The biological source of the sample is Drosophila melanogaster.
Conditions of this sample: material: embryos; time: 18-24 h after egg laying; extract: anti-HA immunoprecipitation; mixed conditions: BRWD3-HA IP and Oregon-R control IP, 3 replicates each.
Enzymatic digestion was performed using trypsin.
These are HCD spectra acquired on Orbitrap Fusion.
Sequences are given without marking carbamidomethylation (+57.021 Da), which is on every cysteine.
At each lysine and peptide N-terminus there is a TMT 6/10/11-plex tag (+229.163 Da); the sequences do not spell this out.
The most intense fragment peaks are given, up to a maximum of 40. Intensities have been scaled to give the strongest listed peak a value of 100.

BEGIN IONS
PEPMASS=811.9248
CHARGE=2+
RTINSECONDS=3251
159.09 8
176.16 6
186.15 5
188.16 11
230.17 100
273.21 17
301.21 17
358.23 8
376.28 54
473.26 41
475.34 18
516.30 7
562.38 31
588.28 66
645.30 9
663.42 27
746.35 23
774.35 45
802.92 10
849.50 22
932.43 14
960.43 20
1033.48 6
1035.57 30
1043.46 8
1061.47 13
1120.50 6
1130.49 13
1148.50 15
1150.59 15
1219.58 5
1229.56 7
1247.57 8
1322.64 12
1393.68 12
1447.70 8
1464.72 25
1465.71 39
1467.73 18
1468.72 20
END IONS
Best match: AGDDGEWTSVK [secure]
Mods: only the fixed ones | Molecular formula: C65[13C]8H113N15[15N]2O24 | Precursor mass error: -0.2 ppm | Share of listed intensity explained: 82% | Bond coverage: 10 of 10 | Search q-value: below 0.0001 | Source protein: Eukaryotic translation initiation factor 3 subunit A (eIF3a, Q9VN25) | Location: 1128-1138 | Organism: Drosophila melanogaster | Neutral mass: 1621.835 Da | Stretches of unproven order: none
Ion assignments:
tag ion	230.17
b_4	588.28
y_1	376.28
b_6	774.35
b_3	473.26
y_3	562.38
y_7	1035.57
y_4	663.42
a_6	746.35
y_5	849.50
b_7	960.43
y_2	475.34
a_1	273.21
b_1	301.21
b_9	1148.50
y_8	1150.59
a_7	932.43
b_8	1061.47
b_9-H2O	1130.49
y_10	1322.64
precursor-H2O^2	802.92
b_5	645.30
b_8-H2O	1043.46
b_2	358.23
immonium W	159.09
b_10	1247.57
b_10-H2O	1229.56
a_8	1033.48
a_9	1120.50
a_10	1219.58